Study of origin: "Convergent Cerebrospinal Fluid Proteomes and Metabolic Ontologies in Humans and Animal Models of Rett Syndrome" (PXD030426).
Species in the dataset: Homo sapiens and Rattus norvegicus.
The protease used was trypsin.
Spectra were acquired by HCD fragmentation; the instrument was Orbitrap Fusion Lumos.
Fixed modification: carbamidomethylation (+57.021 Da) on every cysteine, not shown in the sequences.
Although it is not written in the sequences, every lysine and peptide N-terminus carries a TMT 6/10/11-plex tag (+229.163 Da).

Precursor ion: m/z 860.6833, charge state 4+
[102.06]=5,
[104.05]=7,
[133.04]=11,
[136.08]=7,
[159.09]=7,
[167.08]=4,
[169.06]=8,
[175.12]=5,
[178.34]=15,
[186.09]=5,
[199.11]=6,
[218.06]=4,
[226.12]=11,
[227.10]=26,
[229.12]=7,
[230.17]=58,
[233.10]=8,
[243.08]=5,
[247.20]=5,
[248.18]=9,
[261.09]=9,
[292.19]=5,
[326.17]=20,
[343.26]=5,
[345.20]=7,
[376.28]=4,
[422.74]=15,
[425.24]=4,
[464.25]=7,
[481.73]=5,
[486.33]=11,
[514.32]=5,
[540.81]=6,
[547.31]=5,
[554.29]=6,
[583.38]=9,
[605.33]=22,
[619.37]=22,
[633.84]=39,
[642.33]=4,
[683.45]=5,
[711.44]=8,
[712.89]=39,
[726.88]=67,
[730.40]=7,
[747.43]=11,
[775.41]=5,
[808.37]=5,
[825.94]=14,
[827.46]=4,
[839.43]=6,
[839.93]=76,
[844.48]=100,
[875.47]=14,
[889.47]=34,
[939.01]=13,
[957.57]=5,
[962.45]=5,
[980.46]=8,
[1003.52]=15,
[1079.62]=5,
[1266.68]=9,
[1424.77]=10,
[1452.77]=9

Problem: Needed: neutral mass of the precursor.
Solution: A neutral mass of 3438.704 Da follows from (m/z − 1.00728) × 4.

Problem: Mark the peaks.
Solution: 619.37 [y3]; 747.43 [y4]; 844.48 [y5]; 422.74 [y5++]; 957.57 [y6]; 345.20 [b1]; 540.81 [b5++]; 605.33 [b6++]; 1266.68 [b7]; 633.84 [b7++]; 1452.77 [b8]; 726.88 [b8++]; 775.41 [b9++]; 839.93 [b10++]; 889.47 [b11++]; 939.01 [b12++]; 1003.52 [b13++]; 730.40 [y4-NH3]; 827.46 [y5-NH3]; 1424.77 [a8]; 199.11 [int. PE-CO]; 218.06 [int. GC]; 226.12 [int. PQ]; 227.10 [int. PE]; 229.12 [int. EV]; 233.10 [int. EM-CO]; 243.08 [int. EM-H2O]; 261.09 [int. EM]; 326.17 [int. PEV]; 425.24 [int. PEVV]; 486.33 [int. QK]; 554.29 [int. PEVVE]; 583.38 [int. PQK]; 711.44 [int. PQKQ]; 102.06 [imm(E)]; 104.05 [imm(M)]; 133.04 [imm(C(cam))]; 136.08 [imm(Y)]; 159.09 [imm(W)]; 230.17 [whole tag]

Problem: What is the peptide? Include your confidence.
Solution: {"DTNKYEGWPEVVEMEGCIPQKQD": "near certain"}

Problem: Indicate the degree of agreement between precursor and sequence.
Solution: Since the calculated m/z is 860.6834, the error works out to -0.1 ppm.